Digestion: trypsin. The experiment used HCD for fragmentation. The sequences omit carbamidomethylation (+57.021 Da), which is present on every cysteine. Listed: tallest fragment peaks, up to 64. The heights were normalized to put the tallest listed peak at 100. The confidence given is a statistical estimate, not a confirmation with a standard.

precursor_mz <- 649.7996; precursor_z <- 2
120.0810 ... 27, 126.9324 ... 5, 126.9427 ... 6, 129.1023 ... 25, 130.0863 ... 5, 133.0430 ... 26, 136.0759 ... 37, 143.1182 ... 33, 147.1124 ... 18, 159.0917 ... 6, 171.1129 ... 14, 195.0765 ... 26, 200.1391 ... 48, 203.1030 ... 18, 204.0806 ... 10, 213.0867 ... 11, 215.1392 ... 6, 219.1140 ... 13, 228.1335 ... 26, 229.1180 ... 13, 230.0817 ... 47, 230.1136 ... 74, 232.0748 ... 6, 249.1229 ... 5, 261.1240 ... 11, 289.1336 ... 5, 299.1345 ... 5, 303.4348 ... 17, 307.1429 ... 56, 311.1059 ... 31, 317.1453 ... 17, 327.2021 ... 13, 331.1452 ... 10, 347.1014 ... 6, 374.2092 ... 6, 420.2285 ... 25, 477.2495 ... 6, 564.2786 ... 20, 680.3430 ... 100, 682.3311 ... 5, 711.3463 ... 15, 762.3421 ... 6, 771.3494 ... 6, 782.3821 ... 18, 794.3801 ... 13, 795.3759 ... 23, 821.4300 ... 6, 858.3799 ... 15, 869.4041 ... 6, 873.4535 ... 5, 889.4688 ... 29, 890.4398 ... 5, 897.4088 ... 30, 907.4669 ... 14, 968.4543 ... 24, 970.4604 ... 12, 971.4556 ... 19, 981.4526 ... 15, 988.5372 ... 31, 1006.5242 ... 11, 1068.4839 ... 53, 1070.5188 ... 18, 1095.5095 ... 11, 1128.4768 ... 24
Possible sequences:
#1 AVCADAFSGLCK (0.99)
Theoretical neutral mass: 1297.5795 Da; Mass error: +4.0 ppm; Backbone bonds with an ion: 10 of 11; Neutral mass: 1297.585 Da; Order taken from the database: A1-V2
Assignments:
120.0810	F immonium
129.1023	y(1)-H2O
130.0863	y(1)-NH3
133.0430	C(cam) immonium
143.1182	a(2)
147.1124	y(1)
171.1129	b(2)
289.1336	y(2)-H2O
307.1429	y(2)
331.1452	b(3)
347.1014	int(CAD)
420.2285	y(3)
477.2495	y(4)
564.2786	y(5)
711.3463	y(6)
782.3821	y(7)
897.4088	y(8)
968.4543	y(9)
1128.4768	y(10)
Likely interfering peptide: TQSWDPYLCK [z=2] - b(2) 230.1136, b(3) 317.1453, y(5) 680.3430, y(7) 981.4526, y(8) 1068.4839